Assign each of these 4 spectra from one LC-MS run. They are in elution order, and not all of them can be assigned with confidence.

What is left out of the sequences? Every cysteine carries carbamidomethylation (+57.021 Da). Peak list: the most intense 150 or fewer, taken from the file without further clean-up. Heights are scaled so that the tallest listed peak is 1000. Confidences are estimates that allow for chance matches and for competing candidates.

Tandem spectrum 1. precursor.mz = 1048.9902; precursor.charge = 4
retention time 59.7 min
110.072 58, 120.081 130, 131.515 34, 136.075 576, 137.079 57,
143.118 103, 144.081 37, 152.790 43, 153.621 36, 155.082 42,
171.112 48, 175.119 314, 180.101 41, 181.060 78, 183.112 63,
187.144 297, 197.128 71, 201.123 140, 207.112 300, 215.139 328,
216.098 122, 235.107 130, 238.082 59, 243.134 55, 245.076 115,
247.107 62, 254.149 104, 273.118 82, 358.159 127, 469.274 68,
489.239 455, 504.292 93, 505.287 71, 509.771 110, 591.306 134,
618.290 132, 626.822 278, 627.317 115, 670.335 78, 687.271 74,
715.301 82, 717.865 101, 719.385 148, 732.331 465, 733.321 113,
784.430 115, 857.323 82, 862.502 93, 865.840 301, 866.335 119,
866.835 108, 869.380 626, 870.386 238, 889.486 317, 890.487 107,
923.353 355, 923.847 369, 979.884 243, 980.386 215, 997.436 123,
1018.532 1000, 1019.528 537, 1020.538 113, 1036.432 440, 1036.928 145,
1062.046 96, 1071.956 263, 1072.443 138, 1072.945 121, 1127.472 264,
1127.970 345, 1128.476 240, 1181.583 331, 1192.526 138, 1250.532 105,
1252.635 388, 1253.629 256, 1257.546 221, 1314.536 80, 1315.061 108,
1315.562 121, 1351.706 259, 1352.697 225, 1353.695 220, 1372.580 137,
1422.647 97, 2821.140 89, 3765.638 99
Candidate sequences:
  SFLRSQGLEYAVTIEDLQALLDNEDDEMQHNEGQER - 0.99
Precursor error: +0.6 ppm
Bonds covered: 23 of 35
Ions assigned: [(110.072, "immonium H"), (120.081, "immonium F"), (136.075, "immonium Y"), (137.079, "immonium Y isotope"), (143.118, "int(GL-CO)"), (171.112, "int(GL)"), (175.119, "y1"), (183.112, "int(VT-H2O)"), (187.144, "int(TI-CO)"), (197.128, "int(TI-H2O)"), (201.123, "int(VT)"), (207.112, "a2"), (215.139, "int(TI)"), (216.098, "int(SQ)"), (235.107, "b2"), (243.134, "int(LE)"), (245.076, "int(ED)"), (273.118, "int(SQG)"), (358.159, "y6-NH3++"), (489.239, "y4"), (504.292, "b4"), (509.771, "b9++"), (591.306, "b10++"), (618.290, "y5"), (626.822, "b11++"), (715.301, "y6-NH3"), (717.865, "b13-H2O++"), (719.385, "b6"), (732.331, "y6"), (857.323, "y14-NH3++"), (865.840, "y14++"), (866.335, "y14++ isotope"), (866.835, "y14++ 2nd isotope"), (869.380, "y7"), (870.386, "y7 isotope"), (889.486, "b8"), (890.487, "b8 isotope"), (923.353, "y15++"), (923.847, "y15++ isotope"), (979.884, "y16++"), (980.386, "y16++ isotope"), (997.436, "y8"), (1018.532, "b9"), (1019.528, "b9 isotope"), (1020.538, "b9 2nd isotope"), (1036.432, "y17++"), (1036.928, "y17++ isotope"), (1071.956, "y18++"), (1127.472, "y19-NH3++"), (1127.970, "y19-NH3++ isotope"), (1128.476, "y19-NH3++ 2nd isotope"), (1181.583, "b10"), (1192.526, "y20++"), (1252.635, "b11"), (1253.629, "b11 isotope"), (1257.546, "y10"), (1314.536, "y22++"), (1351.706, "b12"), (1372.580, "y11")]

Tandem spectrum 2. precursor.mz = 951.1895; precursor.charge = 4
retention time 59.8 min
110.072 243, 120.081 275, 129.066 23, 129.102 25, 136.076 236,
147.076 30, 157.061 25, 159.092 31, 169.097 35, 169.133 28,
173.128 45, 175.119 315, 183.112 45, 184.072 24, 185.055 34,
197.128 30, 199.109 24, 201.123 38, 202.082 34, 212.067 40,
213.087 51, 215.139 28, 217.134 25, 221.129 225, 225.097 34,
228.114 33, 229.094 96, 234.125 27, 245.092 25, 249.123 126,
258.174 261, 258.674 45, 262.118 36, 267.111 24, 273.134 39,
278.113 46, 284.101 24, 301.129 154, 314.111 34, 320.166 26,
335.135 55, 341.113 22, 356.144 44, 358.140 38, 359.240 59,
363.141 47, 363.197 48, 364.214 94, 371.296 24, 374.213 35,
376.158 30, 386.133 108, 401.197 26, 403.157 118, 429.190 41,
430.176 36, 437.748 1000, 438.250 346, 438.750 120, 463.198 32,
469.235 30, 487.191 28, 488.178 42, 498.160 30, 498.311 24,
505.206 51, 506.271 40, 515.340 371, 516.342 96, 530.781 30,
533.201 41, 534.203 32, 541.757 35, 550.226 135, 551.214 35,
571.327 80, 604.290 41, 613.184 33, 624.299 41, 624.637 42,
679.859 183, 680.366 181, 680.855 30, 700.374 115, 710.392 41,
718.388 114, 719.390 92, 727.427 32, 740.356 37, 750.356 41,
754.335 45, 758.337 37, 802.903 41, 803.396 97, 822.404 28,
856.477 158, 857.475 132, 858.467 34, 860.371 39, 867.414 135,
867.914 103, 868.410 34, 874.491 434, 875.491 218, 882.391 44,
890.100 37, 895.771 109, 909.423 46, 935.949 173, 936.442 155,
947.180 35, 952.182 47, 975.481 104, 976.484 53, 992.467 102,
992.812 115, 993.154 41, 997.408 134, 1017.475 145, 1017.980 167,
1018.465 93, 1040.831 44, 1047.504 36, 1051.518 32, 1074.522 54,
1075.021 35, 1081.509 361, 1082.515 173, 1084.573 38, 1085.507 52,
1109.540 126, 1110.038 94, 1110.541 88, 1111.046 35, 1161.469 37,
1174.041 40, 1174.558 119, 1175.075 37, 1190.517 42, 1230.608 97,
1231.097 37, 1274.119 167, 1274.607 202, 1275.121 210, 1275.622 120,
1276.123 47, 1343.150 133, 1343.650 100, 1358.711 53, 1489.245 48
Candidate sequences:
  SSNNFNYGAYHSLEAIYHEMDNIAADFPDLARR - 0.99
Precursor error: +0.3 ppm
Bonds covered: 16 of 32
Ions assigned: [(110.072, "immonium H"), (120.081, "immonium F"), (129.066, "int(GA)"), (136.076, "immonium Y"), (147.076, "a2"), (157.061, "b2-H2O"), (173.128, "int(SL-CO)"), (175.119, "y1"), (183.112, "int(SL-H2O)"), (184.072, "int(SN-H2O)"), (201.123, "int(SL)"), (202.082, "int(SN)"), (213.087, "int(PD)"), (225.097, "int(HS)"), (229.094, "int(NN)"), (234.125, "int(NF-CO)"), (258.174, "y4++"), (258.674, "y4++ isotope"), (262.118, "int(NF)"), (267.111, "int(HE)"), (273.134, "int(YH-CO)"), (278.113, "int(NY)"), (301.129, "int(YH)"), (335.135, "int(NYG)"), (364.214, "y6++"), (386.133, "b4-NH3"), (403.157, "b4"), (429.190, "int(GAYH)"), (437.748, "y7++"), (438.250, "y7++ isotope"), (438.750, "y7++ 2nd isotope"), (498.311, "y4-NH3"), (515.340, "y4"), (516.342, "y4 isotope"), (530.781, "y9++"), (533.201, "b5-NH3"), (550.226, "b5"), (624.299, "y16+++"), (624.637, "y16+++ isotope"), (679.859, "y12++"), (680.366, "y12++ isotope"), (710.392, "y6-NH3"), (727.427, "y6"), (802.903, "y14++"), (856.477, "y7-H2O"), (857.475, "y7-H2O isotope"), (867.414, "y15++"), (867.914, "y15++ isotope"), (868.410, "y15++ 2nd isotope"), (874.491, "y7"), (875.491, "y7 isotope"), (935.949, "y16++"), (936.442, "y16++ isotope"), (992.467, "y26+++"), (1017.475, "y17++"), (1017.980, "y17++ isotope"), (1109.540, "y19++"), (1110.038, "y19++ isotope"), (1110.541, "y19++ 2nd isotope"), (1111.046, "y19++ 3rd isotope"), (1230.608, "y21++"), (1274.119, "y22++"), (1358.711, "y12")]

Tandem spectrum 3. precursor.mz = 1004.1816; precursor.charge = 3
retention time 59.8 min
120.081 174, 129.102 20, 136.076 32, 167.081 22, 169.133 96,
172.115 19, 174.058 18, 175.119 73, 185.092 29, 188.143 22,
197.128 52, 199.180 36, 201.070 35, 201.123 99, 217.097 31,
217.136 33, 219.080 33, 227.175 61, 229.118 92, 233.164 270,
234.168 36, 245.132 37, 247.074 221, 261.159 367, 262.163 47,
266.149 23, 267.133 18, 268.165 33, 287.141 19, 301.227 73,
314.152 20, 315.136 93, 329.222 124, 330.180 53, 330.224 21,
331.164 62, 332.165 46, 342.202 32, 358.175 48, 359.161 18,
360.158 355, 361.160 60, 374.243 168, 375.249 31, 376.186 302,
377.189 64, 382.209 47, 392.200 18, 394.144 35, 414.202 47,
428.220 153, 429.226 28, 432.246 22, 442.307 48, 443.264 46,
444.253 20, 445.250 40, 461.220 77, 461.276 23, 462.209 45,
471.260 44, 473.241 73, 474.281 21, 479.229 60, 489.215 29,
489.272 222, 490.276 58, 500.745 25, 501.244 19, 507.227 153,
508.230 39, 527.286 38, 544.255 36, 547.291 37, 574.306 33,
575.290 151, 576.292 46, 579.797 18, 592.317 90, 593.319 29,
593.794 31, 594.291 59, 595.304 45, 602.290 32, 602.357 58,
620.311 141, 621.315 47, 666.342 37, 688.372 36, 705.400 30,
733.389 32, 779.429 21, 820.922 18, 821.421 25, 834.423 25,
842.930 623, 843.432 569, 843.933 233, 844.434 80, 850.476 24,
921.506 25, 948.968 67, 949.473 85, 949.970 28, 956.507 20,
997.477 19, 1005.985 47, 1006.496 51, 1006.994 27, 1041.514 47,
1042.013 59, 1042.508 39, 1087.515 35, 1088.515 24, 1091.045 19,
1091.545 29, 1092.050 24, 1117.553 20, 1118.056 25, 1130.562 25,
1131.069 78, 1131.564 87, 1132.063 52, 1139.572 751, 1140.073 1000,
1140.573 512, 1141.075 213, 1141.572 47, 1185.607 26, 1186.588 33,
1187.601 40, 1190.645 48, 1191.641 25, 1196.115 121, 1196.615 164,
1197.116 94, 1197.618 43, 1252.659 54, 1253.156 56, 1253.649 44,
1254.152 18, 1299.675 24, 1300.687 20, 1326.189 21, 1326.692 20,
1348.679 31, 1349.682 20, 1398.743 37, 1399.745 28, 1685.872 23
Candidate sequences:
  MDIFLLPVANPDGYVYTQTQNRLWR - 0.99
Precursor error: +1.9 ppm
Bonds covered: 12 of 24
Ions assigned: [(120.081, "immonium F"), (136.076, "immonium Y"), (169.133, "int(PV-CO)"), (175.119, "y1"), (197.128, "int(PV)"), (199.180, "int(LL-CO)"), (201.123, "int(DI-CO)"), (219.080, "a2"), (227.175, "int(LL)"), (229.118, "int(DI)"), (233.164, "int(IF-CO)"), (234.168, "int(IF-CO) isotope"), (247.074, "b2"), (261.159, "int(IF)"), (262.163, "int(IF) isotope"), (268.165, "int(PVA)"), (360.158, "b3"), (361.160, "b3 isotope"), (374.243, "int(IFL)"), (375.249, "int(IFL) isotope"), (376.186, "int(DIF)"), (377.189, "int(DIF) isotope"), (382.209, "int(PVAN)"), (474.281, "y3"), (479.229, "a4"), (489.215, "b4-H2O"), (489.272, "int(DIFL)"), (490.276, "int(DIFL) isotope"), (507.227, "b4"), (508.230, "b4 isotope"), (592.317, "a5"), (593.319, "a5 isotope"), (594.291, "int(PVANPD)"), (620.311, "b5"), (621.315, "b5 isotope"), (705.400, "a6"), (733.389, "b6"), (834.423, "y13-NH3++"), (842.930, "y13++"), (843.432, "y13++ isotope"), (843.933, "y13++ 2nd isotope"), (844.434, "y13++ 3rd isotope"), (948.968, "y15++"), (949.473, "y15++ isotope"), (949.970, "y15++ 2nd isotope"), (956.507, "y7-NH3"), (997.477, "y16-NH3++"), (1005.985, "y16++"), (1006.496, "y16++ isotope"), (1006.994, "y16++ 2nd isotope"), (1041.514, "y17++"), (1042.013, "y17++ isotope"), (1042.508, "y17++ 2nd isotope"), (1091.045, "y18++"), (1091.545, "y18++ isotope"), (1092.050, "y18++ 2nd isotope"), (1130.562, "y19-H2O++"), (1139.572, "y19++"), (1140.073, "y19++ isotope"), (1140.573, "y19++ 2nd isotope"), (1141.075, "y19++ 3rd isotope"), (1185.607, "y9-NH3"), (1187.601, "y20-NH3++"), (1196.115, "y20++"), (1196.615, "y20++ isotope"), (1197.116, "y20++ 2nd isotope"), (1197.618, "y20++ 3rd isotope"), (1252.659, "y21++"), (1253.156, "y21++ isotope"), (1253.649, "y21++ 2nd isotope"), (1254.152, "y21++ 3rd isotope"), (1326.189, "y22++"), (1326.692, "y22++ isotope"), (1348.679, "y10-NH3"), (1349.682, "y10-NH3 isotope")]

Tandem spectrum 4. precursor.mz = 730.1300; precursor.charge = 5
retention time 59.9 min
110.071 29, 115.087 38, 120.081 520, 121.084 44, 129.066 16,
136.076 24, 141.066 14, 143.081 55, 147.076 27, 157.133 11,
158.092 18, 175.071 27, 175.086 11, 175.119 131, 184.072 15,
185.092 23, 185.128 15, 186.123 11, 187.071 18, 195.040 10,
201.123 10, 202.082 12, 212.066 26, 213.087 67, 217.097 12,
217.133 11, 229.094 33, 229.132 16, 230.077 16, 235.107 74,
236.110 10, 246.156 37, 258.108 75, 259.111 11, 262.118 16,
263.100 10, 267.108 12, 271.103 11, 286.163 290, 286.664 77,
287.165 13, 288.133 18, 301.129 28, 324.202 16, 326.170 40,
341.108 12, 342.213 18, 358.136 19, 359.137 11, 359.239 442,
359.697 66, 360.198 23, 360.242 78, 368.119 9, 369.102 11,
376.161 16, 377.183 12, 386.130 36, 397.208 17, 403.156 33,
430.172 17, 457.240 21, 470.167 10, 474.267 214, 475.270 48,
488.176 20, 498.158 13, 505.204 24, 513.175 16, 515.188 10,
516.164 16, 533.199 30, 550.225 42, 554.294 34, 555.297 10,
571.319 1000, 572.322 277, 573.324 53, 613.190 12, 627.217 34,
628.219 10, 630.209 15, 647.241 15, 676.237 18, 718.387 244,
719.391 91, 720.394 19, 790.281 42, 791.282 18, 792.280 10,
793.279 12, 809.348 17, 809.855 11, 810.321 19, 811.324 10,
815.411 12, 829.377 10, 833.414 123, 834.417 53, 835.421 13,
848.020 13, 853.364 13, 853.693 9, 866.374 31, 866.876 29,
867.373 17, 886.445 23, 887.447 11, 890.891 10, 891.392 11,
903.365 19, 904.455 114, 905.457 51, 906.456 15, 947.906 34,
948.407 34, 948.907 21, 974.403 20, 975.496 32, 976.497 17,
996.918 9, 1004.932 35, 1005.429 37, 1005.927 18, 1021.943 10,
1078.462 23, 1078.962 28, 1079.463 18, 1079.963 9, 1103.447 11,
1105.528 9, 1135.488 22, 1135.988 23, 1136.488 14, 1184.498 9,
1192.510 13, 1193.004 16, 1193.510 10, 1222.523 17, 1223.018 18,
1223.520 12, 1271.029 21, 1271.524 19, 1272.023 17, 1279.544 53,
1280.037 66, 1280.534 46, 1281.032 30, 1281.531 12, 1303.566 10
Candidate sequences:
  SSNNFNYGAYHSLEAIYHEMDN(+0.98)IAADFPDLAR - 0.40
  SSNNFNYGAYHSLEAIYHEMDNIAADFPDLAR picked at isotope +1 - 0.30
  SSNNFN(+0.98)YGAYHSLEAIYHEMDNIAADFPDLAR - 0.20
Ions assigned, taking the likeliest candidate: [(110.071, "immonium H"), (115.087, "int(AA-CO)"), (120.081, "immonium F"), (121.084, "immonium F isotope"), (129.066, "int(GA)"), (136.076, "immonium Y"), (143.081, "int(AA)"), (147.076, "a2"), (157.133, "int(AI-CO)"), (158.092, "y1-NH3"), (175.071, "b2"), (175.119, "y1"), (184.072, "int(SN-H2O)"), (185.092, "int(PD-CO)"), (185.128, "int(AI)"), (187.071, "int(AD)"), (201.123, "int(SL)"), (202.082, "int(SN)"), (213.087, "int(PD)"), (229.094, "int(NN)"), (229.132, "y2-NH3"), (235.107, "int(AY)"), (236.110, "int(AY) isotope"), (246.156, "y2"), (258.108, "int(AAD)"), (259.111, "int(AAD) isotope"), (262.118, "int(NF)"), (263.100, "int(DF)"), (267.108, "int(HE)"), (271.103, "b3-H2O"), (286.163, "y5++"), (286.664, "y5++ isotope"), (287.165, "y5++ 2nd isotope"), (301.129, "int(YH)"), (326.170, "int(PDL)"), (342.213, "y3-NH3"), (359.239, "y3"), (359.697, "y6++"), (360.198, "y6++ isotope"), (360.242, "y3 isotope"), (376.161, "int(NNF)"), (386.130, "b4-NH3"), (397.208, "int(PDLA)"), (403.156, "b4"), (430.172, "int(YHE)"), (457.240, "y4-NH3"), (474.267, "y4"), (475.270, "y4 isotope"), (513.175, "int(HEMD)"), (533.199, "b5-NH3"), (550.225, "b5"), (554.294, "y5-NH3"), (555.297, "y5-NH3 isotope"), (571.319, "y5"), (572.322, "y5 isotope"), (573.324, "y5 2nd isotope"), (647.241, "b6-NH3"), (718.387, "y6"), (719.391, "y6 isotope"), (720.394, "y6 2nd isotope"), (815.411, "y7-H2O"), (833.414, "y7"), (834.417, "y7 isotope"), (835.421, "y7 2nd isotope"), (886.445, "y8-H2O"), (887.447, "y8-H2O isotope"), (904.455, "y8"), (905.457, "y8 isotope"), (906.456, "y8 2nd isotope"), (975.496, "y9"), (976.497, "y9 isotope"), (1222.523, "b21++"), (1223.018, "b21++ isotope"), (1223.520, "b21++ 2nd isotope"), (1271.029, "b22-H2O++"), (1271.524, "b22-H2O++ isotope"), (1272.023, "b22-H2O++ 2nd isotope")]

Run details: This sample is of Homo sapiens origin. Protease for the digest: trypsin. Note that fragmentation was by HCD.